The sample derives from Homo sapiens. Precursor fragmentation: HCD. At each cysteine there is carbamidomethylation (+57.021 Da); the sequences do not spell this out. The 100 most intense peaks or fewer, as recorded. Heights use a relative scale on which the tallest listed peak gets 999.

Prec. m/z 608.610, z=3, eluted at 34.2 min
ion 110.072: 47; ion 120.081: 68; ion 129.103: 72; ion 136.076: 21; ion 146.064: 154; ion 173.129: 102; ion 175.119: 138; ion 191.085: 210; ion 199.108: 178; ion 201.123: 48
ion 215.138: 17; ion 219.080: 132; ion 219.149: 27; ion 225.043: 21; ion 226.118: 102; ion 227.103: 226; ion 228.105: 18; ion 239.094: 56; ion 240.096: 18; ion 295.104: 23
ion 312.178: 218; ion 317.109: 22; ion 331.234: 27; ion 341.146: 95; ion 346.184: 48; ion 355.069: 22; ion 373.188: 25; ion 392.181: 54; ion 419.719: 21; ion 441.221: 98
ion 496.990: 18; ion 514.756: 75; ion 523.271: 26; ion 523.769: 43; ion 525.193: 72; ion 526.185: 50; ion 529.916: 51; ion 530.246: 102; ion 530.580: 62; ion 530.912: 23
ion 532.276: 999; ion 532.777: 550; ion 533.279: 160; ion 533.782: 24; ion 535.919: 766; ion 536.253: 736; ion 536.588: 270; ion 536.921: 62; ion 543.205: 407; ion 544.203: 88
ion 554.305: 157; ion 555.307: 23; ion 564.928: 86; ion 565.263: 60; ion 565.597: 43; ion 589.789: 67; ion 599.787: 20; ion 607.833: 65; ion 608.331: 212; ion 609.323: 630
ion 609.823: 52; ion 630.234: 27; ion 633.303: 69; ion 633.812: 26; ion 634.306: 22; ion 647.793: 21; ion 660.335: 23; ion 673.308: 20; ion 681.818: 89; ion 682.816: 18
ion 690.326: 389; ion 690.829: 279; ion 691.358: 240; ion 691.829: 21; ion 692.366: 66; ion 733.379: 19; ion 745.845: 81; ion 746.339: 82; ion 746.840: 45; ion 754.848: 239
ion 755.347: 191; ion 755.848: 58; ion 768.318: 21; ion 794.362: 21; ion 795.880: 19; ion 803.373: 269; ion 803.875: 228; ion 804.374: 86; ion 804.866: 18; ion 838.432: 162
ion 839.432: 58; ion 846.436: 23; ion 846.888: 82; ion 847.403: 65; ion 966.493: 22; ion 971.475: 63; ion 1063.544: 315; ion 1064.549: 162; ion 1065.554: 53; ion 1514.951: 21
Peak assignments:
- 110.072: imm H
- 120.081: imm F
- 175.119: y1
- 191.085: a2
- 199.108: int. PE-CO
- 219.080: b2
- 226.118: int. PQ
- 227.103: int. PE
- 228.105: int. PE isotope
- 312.178: y2
- 317.109: int. NSD
- 341.146: int. PEN
- 346.184: y5(2+)
- 373.188: int. PQF
- 419.719: y6(2+)
- 441.221: y3
- 523.271: y8-H2O(2+)
- 532.276: y8(2+)
- 532.777: y8(2+) isotope
- 533.279: y8(2+) 2nd isotope
- 533.782: y8(2+) 3rd isotope
- 535.919: y13(3+)
- 536.253: y13(3+) isotope
- 536.588: y13(3+) 2nd isotope
- 536.921: y13(3+) 3rd isotope
- 543.205: int. PENSD
- 554.305: y4
- 555.307: y4 isotope
- 564.928: y14(3+)
- 565.263: y14(3+) isotope
- 565.597: y14(3+) 2nd isotope
- 589.789: y9(2+)
- 633.303: y10(2+)
- 681.818: y11-NH3(2+)
- 690.326: y11(2+)
- 690.829: y11(2+) isotope
- 691.358: y5
- 692.366: y5 isotope
- 745.845: y12-H2O(2+)
- 746.339: y12-NH3(2+)
- 746.840: y12-NH3(2+) isotope
- 754.848: y12(2+)
- 755.347: y12(2+) isotope
- 755.848: y12(2+) 2nd isotope
- 794.362: y13-H2O(2+)
- 803.373: y13(2+)
- 803.875: y13(2+) isotope
- 804.374: y13(2+) 2nd isotope
- 838.432: y6
- 839.432: y6 isotope
- 846.888: y14(2+)
- 966.493: y7
- 1063.544: y8
- 1064.549: y8 isotope
- 1065.554: y8 2nd isotope
Call: MSPENSDPQFHLEHR - 0.99
Formula: C77H114N24O26S | Share of listed intensity explained: 78% | Species: Homo sapiens | Observed mass: 1822.808 Da | Stretches of unproven order: none